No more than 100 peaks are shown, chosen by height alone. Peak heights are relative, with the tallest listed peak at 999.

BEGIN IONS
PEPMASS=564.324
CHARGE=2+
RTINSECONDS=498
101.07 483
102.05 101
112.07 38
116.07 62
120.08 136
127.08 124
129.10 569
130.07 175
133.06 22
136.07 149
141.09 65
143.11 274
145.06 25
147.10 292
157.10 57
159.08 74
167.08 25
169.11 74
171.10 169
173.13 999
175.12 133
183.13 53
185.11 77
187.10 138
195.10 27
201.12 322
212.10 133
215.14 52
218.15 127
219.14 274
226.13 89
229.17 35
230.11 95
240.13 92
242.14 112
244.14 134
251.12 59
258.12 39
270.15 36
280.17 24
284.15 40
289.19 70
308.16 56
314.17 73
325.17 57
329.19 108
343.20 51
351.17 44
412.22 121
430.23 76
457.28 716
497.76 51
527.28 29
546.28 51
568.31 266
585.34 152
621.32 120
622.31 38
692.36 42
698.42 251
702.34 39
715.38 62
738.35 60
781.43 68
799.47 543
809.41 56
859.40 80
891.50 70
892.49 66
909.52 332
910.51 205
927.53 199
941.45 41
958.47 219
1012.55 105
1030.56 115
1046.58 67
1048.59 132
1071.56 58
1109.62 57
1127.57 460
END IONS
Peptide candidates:
- SLQTIQPAAAK (firm, 99%)
Modified residues: none | Matched intensity: 45% | Bonds covered: 7 of 10 | Precursor neutral mass: 1126.633 Da | Peptide ends: one end was not made by the enzyme | Order taken from the database: S1-L2, P7-A8, A10-K11
Peak labels: 101.07 [imm Q]; 173.13 [a(2)]; 201.12 [b(2)]; 215.14 [internal-TI]; 218.15 [y(2)]; 289.19 [y(3)]; 329.19 [b(3)]; 343.20 [y(4)-NH3]; 412.22 [b(4)-H2O]; 430.23 [b(4)]; 457.28 [y(5)]; 568.31 [y(6)-NH3]; 585.34 [y(6)]; 698.42 [y(7)]; 799.47 [y(8)]; 892.49 [b(9)-H2O]; 909.52 [y(9)-H2O]; 910.51 [b(9)]; 927.53 [y(9)]

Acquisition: The digesting enzyme was trypsin.